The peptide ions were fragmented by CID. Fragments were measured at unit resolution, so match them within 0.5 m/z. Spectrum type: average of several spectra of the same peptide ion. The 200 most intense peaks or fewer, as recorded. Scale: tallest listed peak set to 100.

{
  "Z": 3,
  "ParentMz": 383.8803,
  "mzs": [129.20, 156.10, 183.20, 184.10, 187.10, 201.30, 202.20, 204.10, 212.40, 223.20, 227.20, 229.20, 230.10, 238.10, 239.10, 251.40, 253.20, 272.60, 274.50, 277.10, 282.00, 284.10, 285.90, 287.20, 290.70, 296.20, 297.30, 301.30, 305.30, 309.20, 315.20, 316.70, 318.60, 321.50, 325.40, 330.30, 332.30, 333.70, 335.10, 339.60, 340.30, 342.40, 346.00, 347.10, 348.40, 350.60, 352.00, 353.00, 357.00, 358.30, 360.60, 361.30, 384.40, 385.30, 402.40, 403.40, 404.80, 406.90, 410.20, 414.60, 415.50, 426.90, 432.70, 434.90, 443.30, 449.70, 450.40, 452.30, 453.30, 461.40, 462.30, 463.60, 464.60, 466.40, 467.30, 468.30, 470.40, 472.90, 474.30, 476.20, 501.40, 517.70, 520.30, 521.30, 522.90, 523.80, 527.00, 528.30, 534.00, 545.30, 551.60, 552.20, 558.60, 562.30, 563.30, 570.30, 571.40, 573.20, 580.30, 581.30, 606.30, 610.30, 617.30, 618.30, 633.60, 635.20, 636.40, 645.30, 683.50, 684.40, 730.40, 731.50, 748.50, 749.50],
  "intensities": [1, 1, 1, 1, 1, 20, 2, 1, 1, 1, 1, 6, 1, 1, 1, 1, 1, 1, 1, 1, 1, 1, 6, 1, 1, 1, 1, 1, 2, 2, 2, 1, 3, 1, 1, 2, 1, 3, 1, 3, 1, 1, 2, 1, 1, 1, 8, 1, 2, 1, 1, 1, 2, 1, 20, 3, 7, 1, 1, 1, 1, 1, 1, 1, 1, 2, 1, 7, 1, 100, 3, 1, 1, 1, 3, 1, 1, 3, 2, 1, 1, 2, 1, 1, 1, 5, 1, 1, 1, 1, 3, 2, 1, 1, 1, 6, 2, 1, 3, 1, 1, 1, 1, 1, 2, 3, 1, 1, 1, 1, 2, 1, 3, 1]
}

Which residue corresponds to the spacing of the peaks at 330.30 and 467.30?
The two peaks differ by 137.00; this matches histidine (H), residue mass 137.06.

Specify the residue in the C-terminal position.
Lysine, K.

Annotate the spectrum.
mz,ion
402.40,y4
570.30,y6 +PA
285.90,y6^2+
461.40,y9^2+ +THL
229.20,b2 +DL
330.30,b3 +T
467.30,b4 +H
580.30,b5 +L
748.50,b7 +PA
201.30,a2
403.40,y4 iso1
468.30,b4 iso1
571.40,y6 iso1
581.30,b5 iso1
749.50,b7 iso1

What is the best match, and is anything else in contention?
DLTHLPAPTGK
Match confidence: very strong

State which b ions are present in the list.
b2, b3, b4, b5 and b7.

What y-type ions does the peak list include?
y4, y6 and y9.